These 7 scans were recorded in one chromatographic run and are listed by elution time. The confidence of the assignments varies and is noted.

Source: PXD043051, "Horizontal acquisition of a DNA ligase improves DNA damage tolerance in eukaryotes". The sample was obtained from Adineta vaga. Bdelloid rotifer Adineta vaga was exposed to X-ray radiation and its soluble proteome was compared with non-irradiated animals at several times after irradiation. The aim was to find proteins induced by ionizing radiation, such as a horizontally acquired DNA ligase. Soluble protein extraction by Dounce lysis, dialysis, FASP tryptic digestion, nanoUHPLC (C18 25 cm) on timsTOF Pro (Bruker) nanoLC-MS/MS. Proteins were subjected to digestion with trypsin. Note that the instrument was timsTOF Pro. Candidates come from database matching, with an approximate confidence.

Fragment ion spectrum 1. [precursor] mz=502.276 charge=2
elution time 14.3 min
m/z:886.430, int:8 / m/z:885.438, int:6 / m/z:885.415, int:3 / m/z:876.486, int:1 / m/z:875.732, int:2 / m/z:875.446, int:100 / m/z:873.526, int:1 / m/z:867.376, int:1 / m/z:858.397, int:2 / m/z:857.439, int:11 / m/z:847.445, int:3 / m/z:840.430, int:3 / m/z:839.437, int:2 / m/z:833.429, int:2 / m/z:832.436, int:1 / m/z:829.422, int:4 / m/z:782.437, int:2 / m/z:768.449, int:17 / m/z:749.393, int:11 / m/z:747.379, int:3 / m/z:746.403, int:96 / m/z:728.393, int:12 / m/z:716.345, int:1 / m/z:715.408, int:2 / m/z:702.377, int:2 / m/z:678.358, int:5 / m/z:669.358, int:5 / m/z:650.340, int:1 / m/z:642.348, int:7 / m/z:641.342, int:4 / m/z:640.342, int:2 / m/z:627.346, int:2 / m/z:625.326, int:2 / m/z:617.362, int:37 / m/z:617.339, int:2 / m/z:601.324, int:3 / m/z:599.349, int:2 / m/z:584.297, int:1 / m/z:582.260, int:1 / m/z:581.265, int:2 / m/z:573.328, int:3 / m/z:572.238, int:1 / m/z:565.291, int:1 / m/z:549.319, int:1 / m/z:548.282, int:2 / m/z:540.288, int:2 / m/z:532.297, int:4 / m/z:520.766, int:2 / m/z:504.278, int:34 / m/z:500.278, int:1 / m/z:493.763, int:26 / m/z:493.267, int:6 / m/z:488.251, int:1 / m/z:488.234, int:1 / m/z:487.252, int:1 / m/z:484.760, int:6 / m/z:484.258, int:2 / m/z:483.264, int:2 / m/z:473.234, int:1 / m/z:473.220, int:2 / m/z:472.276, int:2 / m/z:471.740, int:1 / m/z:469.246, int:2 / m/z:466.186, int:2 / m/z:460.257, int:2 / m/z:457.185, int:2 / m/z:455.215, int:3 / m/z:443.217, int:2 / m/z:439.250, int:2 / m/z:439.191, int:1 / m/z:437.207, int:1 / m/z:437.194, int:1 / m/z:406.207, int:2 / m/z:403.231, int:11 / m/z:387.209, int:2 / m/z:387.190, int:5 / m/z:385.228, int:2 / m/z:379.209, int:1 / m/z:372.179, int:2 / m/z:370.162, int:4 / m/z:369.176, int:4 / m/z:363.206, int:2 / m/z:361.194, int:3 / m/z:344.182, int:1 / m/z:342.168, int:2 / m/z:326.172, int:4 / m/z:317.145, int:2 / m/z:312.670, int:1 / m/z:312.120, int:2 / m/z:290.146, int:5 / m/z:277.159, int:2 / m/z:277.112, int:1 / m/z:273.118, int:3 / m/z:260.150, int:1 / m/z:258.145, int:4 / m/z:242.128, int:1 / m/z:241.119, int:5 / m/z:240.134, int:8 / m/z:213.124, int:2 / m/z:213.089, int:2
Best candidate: KEELTLDR - 95%
Intensity explained: 67% | Backbone bonds with an ion: 6 of 7 | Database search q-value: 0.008 | Neutral mass: 1002.537 Da | Order taken from the database: D7-R8
Identified fragments: 240.134 b2-H2O; 241.119 b2-NH3; 242.128 b4-NH3++; 258.145 b2; 273.118 y2-NH3; 290.146 y2; 326.172 int(ELT-H2O); 344.182 int(ELT); 369.176 b3-H2O; 370.162 b3-NH3; 372.179 int(EEL); 387.190 b3; 403.231 y3; 487.252 y4-NH3; 493.267 precursor-H2O++; 493.763 precursor-NH3++; 504.278 y4; 573.328 a5; 584.297 b5-NH3; 599.349 y5-H2O; 601.324 b5; 617.362 y5; 728.393 y6-H2O; 746.403 y6; 857.439 y7-H2O; 875.446 y7

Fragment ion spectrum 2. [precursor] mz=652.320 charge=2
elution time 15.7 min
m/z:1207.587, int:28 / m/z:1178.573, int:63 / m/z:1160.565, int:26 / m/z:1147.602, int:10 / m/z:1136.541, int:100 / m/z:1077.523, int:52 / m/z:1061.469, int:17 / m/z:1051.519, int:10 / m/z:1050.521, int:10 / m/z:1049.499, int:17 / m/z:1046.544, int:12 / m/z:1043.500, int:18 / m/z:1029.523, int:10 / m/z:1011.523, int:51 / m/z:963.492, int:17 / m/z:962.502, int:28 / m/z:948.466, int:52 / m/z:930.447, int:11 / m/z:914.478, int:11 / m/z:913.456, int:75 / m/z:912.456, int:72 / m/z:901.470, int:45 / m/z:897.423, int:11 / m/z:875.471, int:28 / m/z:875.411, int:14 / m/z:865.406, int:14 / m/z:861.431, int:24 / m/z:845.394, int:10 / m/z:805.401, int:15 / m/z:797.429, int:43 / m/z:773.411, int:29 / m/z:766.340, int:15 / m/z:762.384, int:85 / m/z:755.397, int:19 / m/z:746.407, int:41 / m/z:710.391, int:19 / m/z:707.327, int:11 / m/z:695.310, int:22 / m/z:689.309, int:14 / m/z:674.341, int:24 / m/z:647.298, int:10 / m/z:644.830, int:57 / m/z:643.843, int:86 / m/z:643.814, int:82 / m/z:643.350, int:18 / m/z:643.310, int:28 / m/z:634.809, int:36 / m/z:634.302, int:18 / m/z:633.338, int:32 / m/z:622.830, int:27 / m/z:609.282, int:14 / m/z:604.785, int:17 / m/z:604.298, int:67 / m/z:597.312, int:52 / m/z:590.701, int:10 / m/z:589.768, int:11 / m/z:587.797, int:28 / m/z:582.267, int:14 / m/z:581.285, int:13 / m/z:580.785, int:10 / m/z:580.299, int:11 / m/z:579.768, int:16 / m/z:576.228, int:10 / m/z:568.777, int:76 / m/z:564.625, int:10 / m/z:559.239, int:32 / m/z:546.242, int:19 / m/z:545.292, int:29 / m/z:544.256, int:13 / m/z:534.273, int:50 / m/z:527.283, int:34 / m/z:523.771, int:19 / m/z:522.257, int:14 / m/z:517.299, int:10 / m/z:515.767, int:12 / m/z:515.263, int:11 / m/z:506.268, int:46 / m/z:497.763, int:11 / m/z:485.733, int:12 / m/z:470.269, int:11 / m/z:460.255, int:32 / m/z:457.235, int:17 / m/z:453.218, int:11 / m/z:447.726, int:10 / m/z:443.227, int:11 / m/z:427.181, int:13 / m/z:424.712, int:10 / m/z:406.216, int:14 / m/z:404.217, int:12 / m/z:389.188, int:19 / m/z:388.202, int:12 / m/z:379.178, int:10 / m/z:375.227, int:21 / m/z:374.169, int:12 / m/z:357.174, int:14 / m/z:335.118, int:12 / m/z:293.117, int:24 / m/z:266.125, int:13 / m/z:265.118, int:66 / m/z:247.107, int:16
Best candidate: EYVDSLHQNAK - 98%
Intensity explained: 23% | Backbone bonds with an ion: 7 of 10 | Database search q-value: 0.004 | Neutral mass: 1302.625 Da | Order taken from the database: Q8-K11
Identified fragments: 265.118 a2; 293.117 b2; 374.169 b3-H2O; 443.227 y4-NH3; 447.726 y8-H2O++; 460.255 y4; 506.268 y9++; 576.228 b5-H2O; 587.797 y10++; 597.312 y5; 643.310 precursor-H2O++; 689.309 b6-H2O; 707.327 b6; 710.391 y6; 797.429 y7; 912.456 y8; 913.456 y8 13C; 1011.523 y9

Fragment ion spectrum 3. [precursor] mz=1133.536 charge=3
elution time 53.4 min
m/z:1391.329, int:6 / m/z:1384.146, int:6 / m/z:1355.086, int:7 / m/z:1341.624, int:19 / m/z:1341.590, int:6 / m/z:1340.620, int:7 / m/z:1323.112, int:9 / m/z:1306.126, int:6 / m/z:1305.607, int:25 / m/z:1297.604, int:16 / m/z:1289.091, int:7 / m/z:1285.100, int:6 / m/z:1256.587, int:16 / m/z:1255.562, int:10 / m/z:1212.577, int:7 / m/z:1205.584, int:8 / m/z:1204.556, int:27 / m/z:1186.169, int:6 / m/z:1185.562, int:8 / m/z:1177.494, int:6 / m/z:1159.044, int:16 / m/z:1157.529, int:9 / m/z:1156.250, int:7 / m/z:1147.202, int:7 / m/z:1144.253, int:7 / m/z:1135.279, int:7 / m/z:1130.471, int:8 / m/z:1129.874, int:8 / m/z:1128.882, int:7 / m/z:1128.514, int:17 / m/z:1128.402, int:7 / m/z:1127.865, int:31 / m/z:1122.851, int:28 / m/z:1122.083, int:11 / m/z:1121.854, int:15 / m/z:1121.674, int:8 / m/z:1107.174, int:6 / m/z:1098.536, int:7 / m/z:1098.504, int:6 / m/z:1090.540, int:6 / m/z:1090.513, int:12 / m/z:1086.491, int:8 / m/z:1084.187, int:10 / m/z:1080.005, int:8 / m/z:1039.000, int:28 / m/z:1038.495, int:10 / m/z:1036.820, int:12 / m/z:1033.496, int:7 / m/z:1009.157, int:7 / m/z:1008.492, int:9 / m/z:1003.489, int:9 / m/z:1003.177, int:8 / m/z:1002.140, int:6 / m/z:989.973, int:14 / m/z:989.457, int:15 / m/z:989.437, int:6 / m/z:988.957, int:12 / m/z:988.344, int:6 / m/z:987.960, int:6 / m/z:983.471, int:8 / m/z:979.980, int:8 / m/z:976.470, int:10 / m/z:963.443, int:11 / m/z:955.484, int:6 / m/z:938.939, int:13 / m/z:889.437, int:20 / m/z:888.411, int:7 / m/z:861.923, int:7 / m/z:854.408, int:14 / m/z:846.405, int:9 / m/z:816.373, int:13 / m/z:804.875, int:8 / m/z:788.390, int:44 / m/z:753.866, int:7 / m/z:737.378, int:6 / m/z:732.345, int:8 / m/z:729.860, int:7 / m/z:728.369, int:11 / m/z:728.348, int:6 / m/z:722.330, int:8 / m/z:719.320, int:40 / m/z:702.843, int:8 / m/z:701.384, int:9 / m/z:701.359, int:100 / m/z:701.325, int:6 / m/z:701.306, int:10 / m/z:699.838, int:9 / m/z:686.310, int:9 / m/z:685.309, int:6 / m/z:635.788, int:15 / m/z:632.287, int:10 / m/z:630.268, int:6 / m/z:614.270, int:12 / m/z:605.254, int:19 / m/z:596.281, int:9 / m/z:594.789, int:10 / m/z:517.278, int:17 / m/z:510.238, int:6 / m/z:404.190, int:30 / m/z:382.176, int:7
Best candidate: no reliable match
Neutral mass: 3397.586 Da

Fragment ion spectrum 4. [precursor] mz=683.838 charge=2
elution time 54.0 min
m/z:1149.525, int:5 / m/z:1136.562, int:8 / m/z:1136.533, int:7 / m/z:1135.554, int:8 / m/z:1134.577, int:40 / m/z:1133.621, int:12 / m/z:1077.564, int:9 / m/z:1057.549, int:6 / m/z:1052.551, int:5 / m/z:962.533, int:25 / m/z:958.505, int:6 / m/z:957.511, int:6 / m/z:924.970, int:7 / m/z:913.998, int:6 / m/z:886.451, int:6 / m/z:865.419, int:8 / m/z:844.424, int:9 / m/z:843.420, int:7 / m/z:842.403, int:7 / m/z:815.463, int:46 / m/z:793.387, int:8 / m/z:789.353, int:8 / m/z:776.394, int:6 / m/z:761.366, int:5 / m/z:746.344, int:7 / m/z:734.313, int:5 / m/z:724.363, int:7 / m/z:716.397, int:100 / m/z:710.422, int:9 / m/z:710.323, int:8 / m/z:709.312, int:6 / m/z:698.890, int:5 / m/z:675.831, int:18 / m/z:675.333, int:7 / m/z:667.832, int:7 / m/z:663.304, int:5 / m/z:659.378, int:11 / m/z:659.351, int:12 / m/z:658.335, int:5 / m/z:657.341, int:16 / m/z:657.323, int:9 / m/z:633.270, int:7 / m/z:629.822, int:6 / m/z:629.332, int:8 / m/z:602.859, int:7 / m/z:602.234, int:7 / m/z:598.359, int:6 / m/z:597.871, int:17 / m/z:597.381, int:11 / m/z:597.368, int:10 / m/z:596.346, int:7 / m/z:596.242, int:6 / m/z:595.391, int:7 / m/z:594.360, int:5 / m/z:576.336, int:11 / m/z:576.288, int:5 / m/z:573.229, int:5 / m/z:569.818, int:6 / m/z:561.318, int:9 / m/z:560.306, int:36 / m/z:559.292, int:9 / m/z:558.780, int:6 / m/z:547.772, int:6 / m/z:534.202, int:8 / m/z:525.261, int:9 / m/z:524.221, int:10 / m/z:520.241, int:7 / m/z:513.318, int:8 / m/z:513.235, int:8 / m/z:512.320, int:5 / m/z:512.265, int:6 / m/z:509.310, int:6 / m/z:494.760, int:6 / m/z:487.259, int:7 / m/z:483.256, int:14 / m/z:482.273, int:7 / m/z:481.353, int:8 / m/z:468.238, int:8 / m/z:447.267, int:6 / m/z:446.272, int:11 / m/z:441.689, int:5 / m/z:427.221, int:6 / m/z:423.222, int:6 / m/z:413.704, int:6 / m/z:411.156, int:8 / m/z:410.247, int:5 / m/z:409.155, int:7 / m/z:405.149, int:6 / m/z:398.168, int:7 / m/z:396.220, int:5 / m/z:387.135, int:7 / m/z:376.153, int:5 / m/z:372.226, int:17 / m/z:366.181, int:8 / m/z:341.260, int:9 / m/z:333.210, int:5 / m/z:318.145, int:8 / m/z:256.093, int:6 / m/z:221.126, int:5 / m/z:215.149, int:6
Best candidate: TMGDFVGVNGLEK - 99%
Intensity explained: 33% | Backbone bonds with an ion: 7 of 12 | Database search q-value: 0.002 | Neutral mass: 1365.661 Da | Order taken from the database: T1-M2, N9-K13
Identified fragments: 387.135 b4-H2O; 405.149 b4; 534.202 b5-H2O; 558.780 y11-H2O++; 560.306 y5; 633.270 b6-H2O; 659.378 y6; 675.333 precursor-NH3++; 716.397 y7; 789.353 b8-H2O; 815.463 y8; 962.533 y9; 1077.564 y10; 1134.577 y11

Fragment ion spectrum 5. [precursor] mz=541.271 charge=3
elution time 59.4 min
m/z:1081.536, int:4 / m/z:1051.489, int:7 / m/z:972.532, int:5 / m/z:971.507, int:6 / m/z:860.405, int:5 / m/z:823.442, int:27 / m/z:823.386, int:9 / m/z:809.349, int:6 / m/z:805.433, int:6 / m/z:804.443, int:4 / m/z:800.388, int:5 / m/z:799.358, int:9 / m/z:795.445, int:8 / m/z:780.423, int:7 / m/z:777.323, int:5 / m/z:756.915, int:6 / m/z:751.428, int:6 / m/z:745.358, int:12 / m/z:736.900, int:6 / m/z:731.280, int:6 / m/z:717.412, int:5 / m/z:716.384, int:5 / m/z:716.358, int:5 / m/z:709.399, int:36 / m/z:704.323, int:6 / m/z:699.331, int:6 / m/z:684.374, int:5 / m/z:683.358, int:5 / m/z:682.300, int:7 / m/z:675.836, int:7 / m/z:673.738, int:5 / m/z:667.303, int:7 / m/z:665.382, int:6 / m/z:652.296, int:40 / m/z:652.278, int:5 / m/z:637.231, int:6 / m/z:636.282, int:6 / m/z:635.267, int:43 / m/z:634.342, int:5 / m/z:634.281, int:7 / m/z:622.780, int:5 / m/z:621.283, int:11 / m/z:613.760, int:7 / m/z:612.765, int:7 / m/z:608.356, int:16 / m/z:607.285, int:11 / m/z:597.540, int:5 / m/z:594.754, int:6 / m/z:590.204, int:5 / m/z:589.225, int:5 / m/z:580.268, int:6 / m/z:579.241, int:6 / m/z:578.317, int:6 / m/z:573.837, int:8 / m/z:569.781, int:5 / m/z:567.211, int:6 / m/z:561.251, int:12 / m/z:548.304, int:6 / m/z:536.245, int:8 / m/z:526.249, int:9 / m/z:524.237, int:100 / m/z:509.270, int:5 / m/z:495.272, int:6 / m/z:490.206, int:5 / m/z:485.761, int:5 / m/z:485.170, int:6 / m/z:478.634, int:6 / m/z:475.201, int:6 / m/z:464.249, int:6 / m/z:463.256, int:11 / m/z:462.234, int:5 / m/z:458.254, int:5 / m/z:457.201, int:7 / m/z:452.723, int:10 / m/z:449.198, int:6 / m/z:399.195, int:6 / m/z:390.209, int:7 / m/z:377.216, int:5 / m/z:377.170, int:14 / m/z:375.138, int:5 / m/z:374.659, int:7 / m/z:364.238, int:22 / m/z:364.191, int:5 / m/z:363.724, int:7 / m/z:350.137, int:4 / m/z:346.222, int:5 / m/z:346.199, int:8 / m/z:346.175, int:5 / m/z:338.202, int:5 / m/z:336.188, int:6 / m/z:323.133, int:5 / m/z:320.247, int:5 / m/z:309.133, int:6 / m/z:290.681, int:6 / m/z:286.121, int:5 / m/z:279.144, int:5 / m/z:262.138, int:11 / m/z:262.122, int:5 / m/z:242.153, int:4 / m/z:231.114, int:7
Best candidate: no reliable match
Neutral mass: 1620.791 Da

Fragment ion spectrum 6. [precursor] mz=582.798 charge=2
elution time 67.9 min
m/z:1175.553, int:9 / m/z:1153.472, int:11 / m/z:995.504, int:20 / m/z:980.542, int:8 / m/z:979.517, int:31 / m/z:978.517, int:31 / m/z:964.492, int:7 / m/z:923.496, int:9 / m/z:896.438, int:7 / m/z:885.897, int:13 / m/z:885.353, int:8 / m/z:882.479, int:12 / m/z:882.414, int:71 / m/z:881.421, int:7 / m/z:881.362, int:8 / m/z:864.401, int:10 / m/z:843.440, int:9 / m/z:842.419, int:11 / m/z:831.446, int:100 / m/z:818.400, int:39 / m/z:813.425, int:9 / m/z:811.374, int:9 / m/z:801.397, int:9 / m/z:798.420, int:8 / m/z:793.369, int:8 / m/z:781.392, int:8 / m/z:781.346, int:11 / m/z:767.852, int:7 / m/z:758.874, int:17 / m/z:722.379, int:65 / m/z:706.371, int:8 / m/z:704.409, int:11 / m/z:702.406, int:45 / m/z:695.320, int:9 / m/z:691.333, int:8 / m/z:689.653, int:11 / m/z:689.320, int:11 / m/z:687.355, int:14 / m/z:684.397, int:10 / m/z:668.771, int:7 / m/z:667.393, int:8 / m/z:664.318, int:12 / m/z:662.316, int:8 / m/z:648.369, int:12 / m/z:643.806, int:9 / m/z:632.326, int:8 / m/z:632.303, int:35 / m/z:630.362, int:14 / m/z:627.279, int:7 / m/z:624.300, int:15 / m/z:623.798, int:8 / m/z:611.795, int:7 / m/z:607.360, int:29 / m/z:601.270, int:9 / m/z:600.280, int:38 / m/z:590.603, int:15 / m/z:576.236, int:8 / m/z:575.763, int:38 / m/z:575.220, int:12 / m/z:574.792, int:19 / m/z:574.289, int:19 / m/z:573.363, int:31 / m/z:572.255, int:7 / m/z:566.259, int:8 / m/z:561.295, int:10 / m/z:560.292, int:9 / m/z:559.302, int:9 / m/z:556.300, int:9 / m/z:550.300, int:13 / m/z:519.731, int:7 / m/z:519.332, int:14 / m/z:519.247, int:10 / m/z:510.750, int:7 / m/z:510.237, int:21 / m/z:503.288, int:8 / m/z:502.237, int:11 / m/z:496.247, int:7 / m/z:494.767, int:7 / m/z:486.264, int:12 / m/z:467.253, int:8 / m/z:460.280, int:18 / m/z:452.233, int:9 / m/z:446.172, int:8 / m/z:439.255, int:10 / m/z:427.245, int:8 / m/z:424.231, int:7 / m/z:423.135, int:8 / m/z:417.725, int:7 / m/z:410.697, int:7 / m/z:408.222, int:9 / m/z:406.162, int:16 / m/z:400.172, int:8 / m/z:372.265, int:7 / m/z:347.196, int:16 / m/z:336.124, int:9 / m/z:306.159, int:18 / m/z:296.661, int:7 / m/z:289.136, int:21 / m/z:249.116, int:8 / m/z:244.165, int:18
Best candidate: WFEELIAEK - 95%
Intensity explained: 28% | Backbone bonds with an ion: 6 of 8 | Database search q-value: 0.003 | Neutral mass: 1163.581 Da | Order taken from the database: A7-K9
Identified fragments: 306.159 a2; 347.196 y3; 406.162 int(FEE); 460.280 y4; 519.247 int(FEEL); 573.363 y5; 574.289 precursor-NH3++; 574.792 precursor-NH3++ 13C; 684.397 y6-H2O; 702.406 y6; 813.425 y7-H2O; 818.400 b6; 831.446 y7; 978.517 y8; 979.517 y8 13C
Probably co-isolated: HFTVDPNAHMLIASFEFKPK, 4+, precursor 583.05. Ions: 244.165 y2; 372.265 y3; 519.332 y4; 600.280 b5; 648.369 y5; 811.374 b7; 882.414 b8; 882.479 y7

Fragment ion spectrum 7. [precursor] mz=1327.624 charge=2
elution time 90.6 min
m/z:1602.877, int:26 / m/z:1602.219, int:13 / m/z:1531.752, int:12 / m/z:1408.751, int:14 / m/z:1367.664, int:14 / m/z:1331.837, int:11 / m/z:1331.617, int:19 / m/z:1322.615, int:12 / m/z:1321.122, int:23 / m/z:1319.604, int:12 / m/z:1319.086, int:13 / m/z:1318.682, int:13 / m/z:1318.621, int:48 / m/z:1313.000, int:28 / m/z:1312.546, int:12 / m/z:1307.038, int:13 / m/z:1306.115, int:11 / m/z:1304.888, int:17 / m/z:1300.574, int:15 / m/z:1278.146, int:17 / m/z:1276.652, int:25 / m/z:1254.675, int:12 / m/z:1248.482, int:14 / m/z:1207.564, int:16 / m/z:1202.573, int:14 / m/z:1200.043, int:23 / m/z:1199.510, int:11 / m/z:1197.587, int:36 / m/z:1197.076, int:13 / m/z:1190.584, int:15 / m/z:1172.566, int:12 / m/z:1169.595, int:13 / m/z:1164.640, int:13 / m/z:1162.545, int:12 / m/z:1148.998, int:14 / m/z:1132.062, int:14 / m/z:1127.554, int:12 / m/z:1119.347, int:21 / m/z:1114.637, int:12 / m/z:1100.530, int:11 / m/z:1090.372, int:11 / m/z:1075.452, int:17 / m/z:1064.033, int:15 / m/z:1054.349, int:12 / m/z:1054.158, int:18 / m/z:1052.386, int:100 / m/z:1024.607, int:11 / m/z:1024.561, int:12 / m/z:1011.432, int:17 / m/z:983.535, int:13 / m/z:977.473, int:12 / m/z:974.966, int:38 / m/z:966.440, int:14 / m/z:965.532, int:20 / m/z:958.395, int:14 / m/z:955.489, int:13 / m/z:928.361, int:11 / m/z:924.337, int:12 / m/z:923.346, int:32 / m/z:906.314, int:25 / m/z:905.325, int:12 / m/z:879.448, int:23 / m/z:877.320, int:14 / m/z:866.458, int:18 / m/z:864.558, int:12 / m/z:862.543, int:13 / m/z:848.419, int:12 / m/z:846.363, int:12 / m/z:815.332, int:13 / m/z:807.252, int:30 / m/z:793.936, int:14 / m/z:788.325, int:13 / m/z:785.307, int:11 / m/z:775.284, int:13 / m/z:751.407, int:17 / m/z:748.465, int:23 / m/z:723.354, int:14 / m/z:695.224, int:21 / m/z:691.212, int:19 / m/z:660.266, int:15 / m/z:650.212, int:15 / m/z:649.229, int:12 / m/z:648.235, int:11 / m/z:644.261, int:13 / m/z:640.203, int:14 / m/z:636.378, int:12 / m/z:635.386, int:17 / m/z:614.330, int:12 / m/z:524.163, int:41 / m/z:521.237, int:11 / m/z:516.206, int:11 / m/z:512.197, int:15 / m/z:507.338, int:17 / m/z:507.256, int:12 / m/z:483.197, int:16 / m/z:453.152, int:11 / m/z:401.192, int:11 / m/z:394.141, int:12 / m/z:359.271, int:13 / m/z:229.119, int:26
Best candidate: C[+57.0215]TMMNGEVQPVNETDSIIEFVIK - 55%
Neutral mass: 2653.233 Da
Identified fragments: 359.271 y3; 524.163 b4; 635.386 y5; 695.224 b6; 748.465 y6; 807.252 b7-NH3; 866.458 y15++; 905.325 b8-H2O; 906.314 b8-NH3; 923.346 b8; 1164.640 y10; 1197.076 y21++; 1197.587 y21++ 13C; 1276.652 y11-NH3; 1318.621 precursor-H2O++